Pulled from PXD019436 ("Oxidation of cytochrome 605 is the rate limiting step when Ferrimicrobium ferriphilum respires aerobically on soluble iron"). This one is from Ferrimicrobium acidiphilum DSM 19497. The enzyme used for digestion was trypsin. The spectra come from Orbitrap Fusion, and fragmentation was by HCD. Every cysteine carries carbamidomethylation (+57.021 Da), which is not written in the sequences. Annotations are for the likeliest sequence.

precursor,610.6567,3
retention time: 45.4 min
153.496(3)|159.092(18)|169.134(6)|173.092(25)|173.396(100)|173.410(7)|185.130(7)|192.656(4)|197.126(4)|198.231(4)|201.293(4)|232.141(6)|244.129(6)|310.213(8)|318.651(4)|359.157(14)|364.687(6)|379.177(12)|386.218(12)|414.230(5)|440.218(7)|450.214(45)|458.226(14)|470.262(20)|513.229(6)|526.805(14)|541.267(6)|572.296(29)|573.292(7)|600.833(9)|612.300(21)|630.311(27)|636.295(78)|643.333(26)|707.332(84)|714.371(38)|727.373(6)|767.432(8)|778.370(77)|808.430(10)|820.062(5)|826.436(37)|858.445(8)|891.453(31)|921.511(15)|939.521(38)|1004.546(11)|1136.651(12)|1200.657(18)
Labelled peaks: imm(W) = 159.092; b2 = 173.092; LA internal = 185.130; y2 = 232.141; b3 = 244.129; PVL internal = 310.213; y5++ = 318.651; b4 = 359.157; y3 = 379.177; y4-CH4SO = 386.218; b5-H2O = 440.218; y4 = 450.214; b5 = 458.226; b6-H2O = 541.267; y5-CH4SO = 572.296; y11++ = 600.833; b7-H2O = 612.300; b7 = 630.311; y5 = 636.295; y6-CH4SO = 643.333; y6 = 707.332; y7-CH4SO = 714.371; y7 = 778.370; b9-H2O = 808.430; b9 = 826.436; y8 = 891.453; b10-H2O = 921.511; b10 = 939.521; y9 = 1004.546; y11 = 1200.657
Match: TAADVTAPVLLAAWAM[Oxidation]GR [very high, 99%]
Molecular formula: C81H132N22O24S | Precursor mass error: -1.2 ppm | Bond coverage: 13 of 17 | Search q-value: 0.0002 | Protein match: Prolipoprotein diacylglyceryl transferase (lgt, A0A0D8FWM8)